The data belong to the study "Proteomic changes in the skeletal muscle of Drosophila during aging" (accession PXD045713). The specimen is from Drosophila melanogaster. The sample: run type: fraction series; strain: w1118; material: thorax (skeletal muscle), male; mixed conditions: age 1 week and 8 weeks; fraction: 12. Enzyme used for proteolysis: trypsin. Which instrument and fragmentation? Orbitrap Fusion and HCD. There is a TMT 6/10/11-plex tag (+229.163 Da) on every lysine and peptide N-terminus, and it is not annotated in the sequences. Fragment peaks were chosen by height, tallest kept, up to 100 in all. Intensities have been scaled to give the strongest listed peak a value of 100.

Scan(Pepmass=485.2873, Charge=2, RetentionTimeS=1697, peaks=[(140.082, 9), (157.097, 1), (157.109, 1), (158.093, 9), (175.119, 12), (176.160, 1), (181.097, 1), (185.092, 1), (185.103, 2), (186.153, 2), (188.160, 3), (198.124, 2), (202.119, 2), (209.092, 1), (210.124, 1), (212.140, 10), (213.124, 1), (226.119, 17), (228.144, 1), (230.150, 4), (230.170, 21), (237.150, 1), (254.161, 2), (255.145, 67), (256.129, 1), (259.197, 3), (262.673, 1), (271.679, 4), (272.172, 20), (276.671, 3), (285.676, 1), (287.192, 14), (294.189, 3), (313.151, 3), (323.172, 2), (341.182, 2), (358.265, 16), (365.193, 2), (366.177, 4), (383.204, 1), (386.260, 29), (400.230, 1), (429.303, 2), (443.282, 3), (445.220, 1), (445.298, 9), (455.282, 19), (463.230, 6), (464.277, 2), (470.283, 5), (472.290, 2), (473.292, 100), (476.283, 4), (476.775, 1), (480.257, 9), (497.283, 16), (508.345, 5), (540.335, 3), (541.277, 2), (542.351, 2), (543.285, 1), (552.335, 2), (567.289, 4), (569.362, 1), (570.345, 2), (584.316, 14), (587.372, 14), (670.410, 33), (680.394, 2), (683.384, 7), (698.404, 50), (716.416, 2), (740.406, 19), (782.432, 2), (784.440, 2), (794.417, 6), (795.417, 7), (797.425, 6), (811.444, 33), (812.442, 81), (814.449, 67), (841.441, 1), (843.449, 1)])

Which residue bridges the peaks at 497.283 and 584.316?
The gap comes to 87.033. The residue that fits is serine (S), residue mass 87.032.

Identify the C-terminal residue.
The residue is arginine (R).

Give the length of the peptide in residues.
Residue count: 7.

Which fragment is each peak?
175.119 is y1 +R, 272.172 is y2 +P, 400.230 is y3 +Q, 497.283 is y4 +P, 584.316 is y5 +S, 683.384 is y6 +V, 287.192 is b1 +G, 386.260 is b2 +V, 473.292 is b3 +S, 570.345 is b4 +P, 698.404 is b5 +Q, 157.109 is y1-H2O, 158.093 is y1-NH3, 254.161 is y2-H2O, 255.145 is y2-NH3, 383.204 is y3-NH3, 480.257 is y4-NH3, 567.289 is y5-NH3, 455.282 is b3-H2O, 552.335 is b4-H2O, 680.394 is b5-H2O, 259.197 is a1, 358.265 is a2, 445.298 is a3, 542.351 is a4, 670.410 is a5, 476.283 is parent-H2O^2, 476.775 is parent-NH3^2, 157.097 is internal SP-CO, 185.092 is internal SP, 198.124 is internal PQ-CO, 226.119 is internal PQ, 313.151 is internal SPQ, 323.172 is internal PQP, 230.170 is whole tag

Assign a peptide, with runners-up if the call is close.
GVSPQPR (prob. 99%)

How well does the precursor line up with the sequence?
The deviation from the calculated m/z of 485.2876 is -0.6 ppm.

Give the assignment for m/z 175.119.
The m/z 175.119 peak is y1, meaning the last residue (R), charge 1+.

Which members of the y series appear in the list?
y1, y2, y3, y4, y5 and y6.